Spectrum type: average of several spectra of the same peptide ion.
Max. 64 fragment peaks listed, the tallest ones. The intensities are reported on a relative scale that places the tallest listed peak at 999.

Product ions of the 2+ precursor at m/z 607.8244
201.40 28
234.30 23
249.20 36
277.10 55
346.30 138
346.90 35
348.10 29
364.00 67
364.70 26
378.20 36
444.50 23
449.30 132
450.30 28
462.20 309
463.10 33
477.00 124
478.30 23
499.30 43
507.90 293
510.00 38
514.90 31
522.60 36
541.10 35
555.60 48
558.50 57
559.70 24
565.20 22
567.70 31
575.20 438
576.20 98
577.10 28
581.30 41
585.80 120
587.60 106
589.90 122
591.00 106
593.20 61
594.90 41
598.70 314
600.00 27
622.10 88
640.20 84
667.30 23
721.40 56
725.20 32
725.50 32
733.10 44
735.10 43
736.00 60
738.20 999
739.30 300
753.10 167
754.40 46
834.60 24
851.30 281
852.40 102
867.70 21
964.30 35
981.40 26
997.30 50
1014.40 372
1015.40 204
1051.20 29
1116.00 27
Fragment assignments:
  364.00 b3
  462.20 y4
  463.10 y4+i
  477.00 b4
  507.90 y8(2+)
  575.20 y5
  576.20 y5+i
  598.70 parent-18(2+)
  622.10 b5-18
  640.20 b5
  738.20 y6
  739.30 y6+i
  851.30 y7
  852.40 y7+i
  964.30 b8-17
  981.40 b8
  997.30 y8-17
  1014.40 y8
  1015.40 y8+i
Call: VTYLYLNNSK
P(correct): 0.99
Modifications: none
Calculated monoisotopic mass: 1213.6343 Da
Explained intensity: 65%
Organism: Escherichia coli

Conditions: The sample under study is from Escherichia coli. The technique used to fragment the peptides was CID. Fragment masses are of low resolution, good to about 0.5 m/z.